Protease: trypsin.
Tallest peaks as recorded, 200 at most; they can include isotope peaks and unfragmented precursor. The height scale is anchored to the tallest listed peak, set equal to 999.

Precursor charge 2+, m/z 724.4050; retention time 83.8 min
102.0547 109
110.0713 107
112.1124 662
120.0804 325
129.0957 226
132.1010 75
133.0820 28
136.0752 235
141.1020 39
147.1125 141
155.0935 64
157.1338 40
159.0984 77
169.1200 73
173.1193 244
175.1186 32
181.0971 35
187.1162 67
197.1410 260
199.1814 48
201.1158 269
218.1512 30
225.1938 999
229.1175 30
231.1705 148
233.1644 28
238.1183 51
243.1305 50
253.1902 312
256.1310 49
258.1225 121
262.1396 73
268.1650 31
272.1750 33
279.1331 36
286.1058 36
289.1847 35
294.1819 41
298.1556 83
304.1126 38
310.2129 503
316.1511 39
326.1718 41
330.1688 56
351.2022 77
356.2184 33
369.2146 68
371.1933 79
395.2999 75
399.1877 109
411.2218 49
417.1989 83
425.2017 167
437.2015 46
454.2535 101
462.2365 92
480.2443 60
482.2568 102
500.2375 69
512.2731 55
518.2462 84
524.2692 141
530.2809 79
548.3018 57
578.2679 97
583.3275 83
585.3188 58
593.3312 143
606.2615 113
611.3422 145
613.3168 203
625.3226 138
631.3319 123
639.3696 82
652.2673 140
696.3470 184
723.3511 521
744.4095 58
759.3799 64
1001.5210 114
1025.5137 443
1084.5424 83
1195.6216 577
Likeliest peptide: (+26)-ILGLSELATVYDK (confidence 85%)
Modifications: an acetaldehyde adduct on the N-terminus
Calculated monoisotopic mass: 1446.7970 Da
Error: -1.1 ppm
Bonds covered: 9 of 12
Measured neutral mass: 1446.795 Da
Marked peaks: imm E (102.05); a(1) (112.11); imm Y (136.08); y(1) (147.11); a(2) (225.19); b(2) (253.19); y(2) (262.14); b(3) (310.21); y(3) (425.20); y(4) (524.27); y(5) (625.32); b(6) (639.37); y(9) (1025.51); y(11) (1195.62)